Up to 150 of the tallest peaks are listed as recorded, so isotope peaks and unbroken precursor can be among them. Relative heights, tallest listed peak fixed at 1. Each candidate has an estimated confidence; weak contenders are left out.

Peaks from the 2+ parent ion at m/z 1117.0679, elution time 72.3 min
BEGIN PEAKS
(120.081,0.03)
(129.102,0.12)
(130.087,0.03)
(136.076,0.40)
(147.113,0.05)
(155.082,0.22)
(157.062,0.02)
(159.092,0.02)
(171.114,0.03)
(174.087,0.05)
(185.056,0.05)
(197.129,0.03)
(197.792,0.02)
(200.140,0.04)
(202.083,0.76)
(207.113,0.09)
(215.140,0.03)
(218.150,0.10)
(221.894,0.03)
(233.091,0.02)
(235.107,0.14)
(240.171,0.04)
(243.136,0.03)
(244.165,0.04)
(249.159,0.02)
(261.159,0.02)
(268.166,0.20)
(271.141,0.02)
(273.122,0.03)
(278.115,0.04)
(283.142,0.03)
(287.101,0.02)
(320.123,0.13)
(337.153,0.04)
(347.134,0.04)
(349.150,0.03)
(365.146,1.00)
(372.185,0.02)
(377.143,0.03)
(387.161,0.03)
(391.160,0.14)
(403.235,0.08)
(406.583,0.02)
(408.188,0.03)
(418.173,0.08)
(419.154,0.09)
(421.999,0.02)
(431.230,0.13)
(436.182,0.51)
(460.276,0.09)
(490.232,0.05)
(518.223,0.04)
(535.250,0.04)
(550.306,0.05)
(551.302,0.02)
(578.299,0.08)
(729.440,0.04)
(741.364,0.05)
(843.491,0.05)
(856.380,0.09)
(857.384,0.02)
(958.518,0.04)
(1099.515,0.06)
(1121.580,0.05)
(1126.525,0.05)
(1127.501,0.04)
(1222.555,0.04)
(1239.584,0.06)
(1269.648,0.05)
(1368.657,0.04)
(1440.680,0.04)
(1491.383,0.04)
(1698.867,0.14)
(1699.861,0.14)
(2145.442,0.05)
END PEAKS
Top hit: SNYAVPGLYFYDNGVIEIAK
Confidence in the match: very strong, 99%
Modifications: none; Elemental formula: C105H153N23O31; Explained intensity: 77%; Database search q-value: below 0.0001
Marked peaks: 147.113 is y1, 218.150 is y2, 460.276 is y4, 843.491 is y8, 958.518 is y9, 1121.580 is y10, 1698.867 is y15, 202.083 is b2, 365.146 is b3, 436.182 is b4, 535.250 is b5, 129.102 is y1-H2O, 130.087 is y1-NH3, 200.140 is y2-H2O, 185.056 is b2-NH3, 347.134 is b3-H2O, 418.173 is b4-H2O, 419.154 is b4-NH3, 518.223 is b5-NH3, 174.087 is a2, 337.153 is a3, 408.188 is a4, 155.082 is int PG, 171.114 is int AV, 197.129 is int VP, 207.113 is int YA-CO, 215.140 is int IE-CO, 235.107 is int YA, 243.136 is int IE, 268.166 is int AVP, 271.141 is int NGV, 278.115 is int NY, 287.101 is int DNG, 349.150 is int NYA, 431.230 is int YAVP, 578.299 is int PGLYF, 741.364 is int PGLYFY, 120.081 is immonium F, 136.076 is immonium Y, 1699.861 is y15 M+1

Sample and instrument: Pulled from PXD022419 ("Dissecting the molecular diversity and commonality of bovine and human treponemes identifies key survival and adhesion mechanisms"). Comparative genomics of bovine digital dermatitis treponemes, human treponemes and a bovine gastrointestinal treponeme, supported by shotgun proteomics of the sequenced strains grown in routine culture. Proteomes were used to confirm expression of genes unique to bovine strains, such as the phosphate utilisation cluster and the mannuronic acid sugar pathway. Protease for the digest: trypsin. Spectrometer: Q Exactive.